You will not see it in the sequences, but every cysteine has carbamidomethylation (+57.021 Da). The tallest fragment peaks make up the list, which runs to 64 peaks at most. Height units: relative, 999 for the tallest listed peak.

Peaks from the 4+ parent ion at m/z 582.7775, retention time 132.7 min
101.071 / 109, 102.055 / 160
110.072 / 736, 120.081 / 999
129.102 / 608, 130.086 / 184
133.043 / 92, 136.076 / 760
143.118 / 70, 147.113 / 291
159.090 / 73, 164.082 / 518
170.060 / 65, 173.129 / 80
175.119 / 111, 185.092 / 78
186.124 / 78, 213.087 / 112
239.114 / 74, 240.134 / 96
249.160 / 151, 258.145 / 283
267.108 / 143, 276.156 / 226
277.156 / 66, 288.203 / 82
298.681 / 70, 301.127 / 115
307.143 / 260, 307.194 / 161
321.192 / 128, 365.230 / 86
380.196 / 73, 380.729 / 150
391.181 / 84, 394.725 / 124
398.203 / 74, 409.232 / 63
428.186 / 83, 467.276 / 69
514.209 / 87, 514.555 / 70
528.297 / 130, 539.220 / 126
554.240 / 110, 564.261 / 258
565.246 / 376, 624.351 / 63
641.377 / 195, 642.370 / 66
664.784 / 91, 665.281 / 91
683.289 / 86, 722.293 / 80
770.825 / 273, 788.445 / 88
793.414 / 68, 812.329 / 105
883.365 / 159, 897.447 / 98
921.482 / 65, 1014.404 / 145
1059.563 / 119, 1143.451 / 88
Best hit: KVHYLFPDGKEMAEEYDEK 0.99
Formula: C105H154N24O34S | Monoisotopic mass: 2327.0780 Da | Precursor mass error: +1.2 ppm | Explained intensity: 65% | Protein: Protein DPCD (DPCD, Q9BVM2) | Order taken from the database: K1-H3, G9-K10
Annotation:
102.055 → immonium E
110.072 → immonium H
120.081 → immonium F
129.102 → y1-H2O
130.086 → y1-NH3
136.076 → immonium Y
147.113 → y1
185.092 → internal PD-CO
186.124 → internal GK
213.087 → internal PD
249.160 → internal YL-CO
258.145 → y2-H2O
276.156 → y2
277.156 → internal YL
301.127 → internal HY
321.192 → b5^2
365.230 → b3
391.181 → y3
394.725 → b6^2
398.203 → internal PDGK
528.297 → b4
554.240 → y4
624.351 → b5-NH3
641.377 → b5
664.784 → y11^2
665.281 → y5-H2O
683.289 → y5
722.293 → y12^2
770.825 → y13^2
788.445 → b6
812.329 → y6
883.365 → y7
1014.404 → y8
1143.451 → y9

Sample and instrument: The sample was taken from Homo sapiens. Digest: trypsin. Fragmentation used: HCD.